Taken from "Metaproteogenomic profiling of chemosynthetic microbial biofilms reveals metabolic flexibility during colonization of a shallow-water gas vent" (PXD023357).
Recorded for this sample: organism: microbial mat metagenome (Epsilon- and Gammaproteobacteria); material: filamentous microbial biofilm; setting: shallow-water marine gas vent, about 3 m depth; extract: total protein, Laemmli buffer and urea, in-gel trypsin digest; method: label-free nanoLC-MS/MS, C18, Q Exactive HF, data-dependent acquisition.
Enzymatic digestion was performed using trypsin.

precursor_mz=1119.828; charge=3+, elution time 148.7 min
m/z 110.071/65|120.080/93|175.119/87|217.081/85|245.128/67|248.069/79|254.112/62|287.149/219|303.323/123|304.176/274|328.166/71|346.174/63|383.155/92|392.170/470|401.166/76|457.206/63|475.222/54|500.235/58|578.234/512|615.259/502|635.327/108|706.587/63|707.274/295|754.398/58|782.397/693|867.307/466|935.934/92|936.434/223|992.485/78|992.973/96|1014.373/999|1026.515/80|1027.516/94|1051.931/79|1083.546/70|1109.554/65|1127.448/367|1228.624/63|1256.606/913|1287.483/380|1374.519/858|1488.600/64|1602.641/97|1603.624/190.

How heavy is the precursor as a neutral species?
3356.462 Da [(m/z − 1.00728) × 3].

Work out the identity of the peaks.
175.119 = y1; 392.170 = y3; 578.234 = y5; 707.274 = y6; 867.307 = y7; 1014.373 = y8; 1127.448 = y9; 1287.483 = y10; 1374.519 = y11; 1602.641 = y13; 304.176 = b2; 635.327 = b5; 782.397 = b6; 1026.515 = b8; 1256.606 = b10; 935.934 = b16(2+); 287.149 = b2-NH3; 1109.554 = b9-H2O; 754.398 = a6; 217.081 = int(SE); 245.128 = int(FP); 248.069 = int(SC(cam)); 328.166 = int(PFT-H2O); 346.174 = int(PFT); 401.166 = int(EPSS); 500.235 = int(PSSEV); 615.259 = int(PSSEVD); 120.080 = immonium F; 1027.516 = b8+i

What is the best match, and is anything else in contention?
FRPSFFPFTEPSSEVDISC(cam)IFC(cam)EGEGC(cam)R
Certainty: 0.85
Not ruled out: something unlisted (prob. 0.15)

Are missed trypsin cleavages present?
No missed cleavages.

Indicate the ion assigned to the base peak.
You are looking at y8 at m/z 1014.373, which corresponds to the last 8 residues (FCEGEGCR), charge 1+.

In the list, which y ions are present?
y1, y3, y5, y6, y7, y8, y9, y10, y11 and y13.